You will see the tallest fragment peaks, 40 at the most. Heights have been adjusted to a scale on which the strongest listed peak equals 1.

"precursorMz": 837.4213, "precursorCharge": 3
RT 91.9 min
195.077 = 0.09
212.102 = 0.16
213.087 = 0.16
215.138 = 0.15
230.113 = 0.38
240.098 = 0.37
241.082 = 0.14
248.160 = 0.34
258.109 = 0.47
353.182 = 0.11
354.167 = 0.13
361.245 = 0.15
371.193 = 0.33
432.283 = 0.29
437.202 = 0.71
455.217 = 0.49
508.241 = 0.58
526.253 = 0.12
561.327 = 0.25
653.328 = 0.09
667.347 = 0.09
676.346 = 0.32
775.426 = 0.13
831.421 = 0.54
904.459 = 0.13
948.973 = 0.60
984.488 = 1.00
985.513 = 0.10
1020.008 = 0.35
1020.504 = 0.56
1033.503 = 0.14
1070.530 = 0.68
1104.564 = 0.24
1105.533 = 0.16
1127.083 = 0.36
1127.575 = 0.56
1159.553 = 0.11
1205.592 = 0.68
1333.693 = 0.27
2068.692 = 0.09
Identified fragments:
y2 +TK 248.160
y3 +L 361.245
y4 +A 432.283
y5 +E 561.327
y6 +D 676.346
y7 +V 775.426
y8 +E 904.459
y9 +E 1033.503
y10 +A 1104.564
y11 +T 1205.592
y12 +K 1333.693
y12^2+ 667.347
y17^2+ 948.973
y18^2+ +A 984.488
y19^2+ +A 1020.008
y20^2+ +T 1070.530
y21^2+ +I 1127.083
b2 +QE 258.109
b3 +I 371.193
b12^2+ 653.328
b2-H2O 240.098
b2-NH3 241.082
b3-H2O 353.182
b3-NH3 354.167
b4-NH3 455.217
b5-NH3 526.253
b11-H2O 1159.553
a2 230.113
prec-H2O^3+ 831.421
int. IT 215.138
y19^2+ isotope 1020.504
y21^2+ isotope 1127.575
Candidate sequences:
1. QEITAAGYTELKTAEEVDEALTK | high, 99%
Molecular formula: C108H176N26O42; Calculated monoisotopic mass: 2509.2435 Da; Intensity explained: 84%; Bond coverage: 16 of 22; Source protein: Bacilliredoxin BrxB (brxB, P54534); Residues: 18-40; Protein's organism: Bacillus subtilis; Observed mass: 2509.242 Da; Order taken from the database: Q1-E2, G7-L11, T22-K23

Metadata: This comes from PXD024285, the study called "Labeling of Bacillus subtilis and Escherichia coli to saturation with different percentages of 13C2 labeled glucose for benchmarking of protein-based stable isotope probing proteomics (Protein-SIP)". Species in the dataset: Escherichia coli and Bacillus subtilis subsp. subtilis 6051-HGW. Experimental condition: strain: ATCC 6051; material: cells; medium: Bacillus minimal medium with glucose; treatment: glucose-2-13C labeling; dose: 0% 13C2 glucose (natural abundance). The digestion used trypsin. Tandem mass spectra were obtained on Q Exactive Plus by means of HCD fragmentation.